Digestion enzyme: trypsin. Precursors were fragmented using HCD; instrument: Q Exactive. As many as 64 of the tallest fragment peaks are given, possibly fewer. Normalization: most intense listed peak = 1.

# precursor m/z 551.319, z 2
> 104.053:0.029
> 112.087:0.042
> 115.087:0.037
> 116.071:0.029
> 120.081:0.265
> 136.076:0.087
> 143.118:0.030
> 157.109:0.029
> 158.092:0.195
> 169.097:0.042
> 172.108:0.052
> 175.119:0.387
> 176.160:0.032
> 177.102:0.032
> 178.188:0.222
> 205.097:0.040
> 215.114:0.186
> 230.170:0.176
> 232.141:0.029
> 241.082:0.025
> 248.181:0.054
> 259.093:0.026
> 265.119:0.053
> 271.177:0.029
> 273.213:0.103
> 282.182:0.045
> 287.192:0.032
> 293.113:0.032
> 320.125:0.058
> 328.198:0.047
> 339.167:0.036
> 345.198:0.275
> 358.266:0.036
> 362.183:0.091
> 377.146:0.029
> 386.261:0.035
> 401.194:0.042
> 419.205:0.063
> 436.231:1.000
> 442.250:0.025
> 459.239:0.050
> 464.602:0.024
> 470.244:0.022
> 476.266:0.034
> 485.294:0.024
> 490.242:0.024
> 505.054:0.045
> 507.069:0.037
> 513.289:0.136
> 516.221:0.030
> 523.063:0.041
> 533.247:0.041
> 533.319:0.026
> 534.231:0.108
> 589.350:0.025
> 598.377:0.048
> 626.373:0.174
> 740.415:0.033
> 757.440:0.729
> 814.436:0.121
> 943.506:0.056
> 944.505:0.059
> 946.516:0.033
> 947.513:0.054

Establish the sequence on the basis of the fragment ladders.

Charge 2+ and m/z 551.319 put the neutral mass of the precursor at 1100.623 Da.

y ions in order from the C-terminus, measured from water plus a proton (19.018):
y1 175.119: +156.101 = R
y 476.266: +301.147 = an unassigned stretch
y 589.350: +113.084 = L/I
y 757.440: +168.090 = a gap that may be A + P (this step gives no order)
From the last y ion to the intact peptide (MH+): 344.19 = D with the terminal +229.16

Beginning at a proton (1.007), read the b ions from the N-terminus:
b1 345.198: +344.191 = D with the terminal +229.16
b2 442.250: +97.052 = P
b3 513.289: +71.039 = A
b4 626.373: +113.084 = L/I
b6 814.436: +188.063 = a gap that may be G + M, or S + T (this step gives no order)
From the last b ion to the whole peptide (MH+, less water): 269.18 = a gap that may be L/I + R (this step gives no order)

Given the precursor mass, the b ion at 814.436 and the y ion at 175.119 break bonds that are 113.08 apart: L/I

Result: (+229.16)-DPAL<gap 188.063>LR, incomplete where a mass is shown. Leu and Ile weigh the same, so both are written L.

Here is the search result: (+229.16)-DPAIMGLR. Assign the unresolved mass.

188.063 Da is MG, whose residues add up to 188.062.
Calculated mass 1100.622 Da; observed 1100.623 Da.

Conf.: 0.99
Peaks accounted for: 104.053 = imm M | 112.087 = imm R-NH3 | 157.109 = y1-H2O | 158.092 = y1-NH3 | 175.119 = y1 | 230.170 = whole tag | 271.177 = y2-NH3 | 282.182 = PAI internal | 328.198 = y3-NH3 | 345.198 = b1 | 442.250 = b2 | 459.239 = y4-NH3 | 470.244 = PAIMG internal | 476.266 = y4 | 485.294 = a3 | 513.289 = b3 | 589.350 = y5 | 598.377 = a4 | 626.373 = b4 | 740.415 = y7-NH3 | 757.440 = y7 | 814.436 = b6